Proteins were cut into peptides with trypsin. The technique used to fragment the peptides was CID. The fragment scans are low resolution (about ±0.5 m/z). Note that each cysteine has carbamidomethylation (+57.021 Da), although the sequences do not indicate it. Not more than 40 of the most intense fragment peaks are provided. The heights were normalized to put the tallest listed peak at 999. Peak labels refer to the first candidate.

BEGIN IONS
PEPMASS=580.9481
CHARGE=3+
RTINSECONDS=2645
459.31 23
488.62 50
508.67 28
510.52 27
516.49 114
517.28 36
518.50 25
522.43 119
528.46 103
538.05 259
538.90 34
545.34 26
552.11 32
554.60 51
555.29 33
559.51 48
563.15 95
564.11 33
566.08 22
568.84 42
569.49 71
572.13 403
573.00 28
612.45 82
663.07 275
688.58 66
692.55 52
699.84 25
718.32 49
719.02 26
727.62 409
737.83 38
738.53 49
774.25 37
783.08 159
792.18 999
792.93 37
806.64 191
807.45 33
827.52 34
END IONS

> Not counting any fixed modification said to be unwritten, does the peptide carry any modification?
No, none.

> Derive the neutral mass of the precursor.
1739.822 Da, the result of (m/z minus 1.00728) times 3.

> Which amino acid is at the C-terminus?
K = lysine.

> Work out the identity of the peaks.
612.45 = y11 2+, 663.07 = y12 2+, 727.62 = y13 2+, 792.18 = y14 2+, 528.46 = y14 3+, 516.49 = b10 2+, 783.08 = y14-H2O 2+

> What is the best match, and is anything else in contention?
SAEETDNGVKVTYEAK
Confidence: 0.99
Alternative assignments: none in contention

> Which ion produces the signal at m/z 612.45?
m/z: 612.45 | Ion: y11 2+ | Description: the last 11 residues (DNGVKVTYEAK), charge 2+

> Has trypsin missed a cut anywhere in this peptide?
1, after K10.

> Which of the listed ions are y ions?
y11, y12, y13 and y14.

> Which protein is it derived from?
Dihydrolipoyl dehydrogenase (pdhD, P0A0E8), residues 242 to 257 (other genes whose proteins hold it: 2).